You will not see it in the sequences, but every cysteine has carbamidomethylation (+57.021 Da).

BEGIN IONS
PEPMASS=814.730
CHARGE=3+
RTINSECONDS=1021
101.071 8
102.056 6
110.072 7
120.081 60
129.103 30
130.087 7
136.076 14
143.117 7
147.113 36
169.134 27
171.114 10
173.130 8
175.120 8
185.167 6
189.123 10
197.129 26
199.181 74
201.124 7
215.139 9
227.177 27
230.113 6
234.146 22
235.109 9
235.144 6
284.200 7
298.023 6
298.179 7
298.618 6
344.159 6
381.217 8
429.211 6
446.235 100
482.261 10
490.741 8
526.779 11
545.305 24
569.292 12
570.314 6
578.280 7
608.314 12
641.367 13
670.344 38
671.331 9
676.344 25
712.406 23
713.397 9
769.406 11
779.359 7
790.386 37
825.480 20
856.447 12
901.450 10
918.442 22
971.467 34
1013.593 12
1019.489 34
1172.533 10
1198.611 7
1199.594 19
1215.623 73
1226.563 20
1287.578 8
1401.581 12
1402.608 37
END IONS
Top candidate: FSDASYQSINIPVTQNMVPSSR with an M+1 precursor
Conf.: fairly confident
Alternative assignments: none
Modified residues: none | Chemical formula: C105H165N29O36S | Bond coverage: 9 of 21 | Protein match: Complement C5 (C5, P01031) | Location: 518-539 | Species: Homo sapiens | Measured neutral mass: 2441.168 Da (M+1 peak) | Residues whose order the peaks leave open: F1-S2, D3-I11, P12-V13, P19-S21
Identified fragments:
- y4, 446.24
- y11, 1215.62
- imm(F), 120.08
- y7, 790.39
- y9, 1019.49
- y6, 676.34
- y5, 545.31
- y8, 918.44
- b11, 1226.56
- imm(Y), 136.08
- y11++, 608.31
- y14-H2O++, 769.41
- b2, 235.11
- y1, 175.12
- imm(Q), 101.07
- y11-NH3, 1198.61
- y4-NH3, 429.21
- TQN internal, 344.16

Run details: Organism of origin: Homo sapiens. Enzymatic digestion was performed using trypsin. Fragment ions were generated by HCD.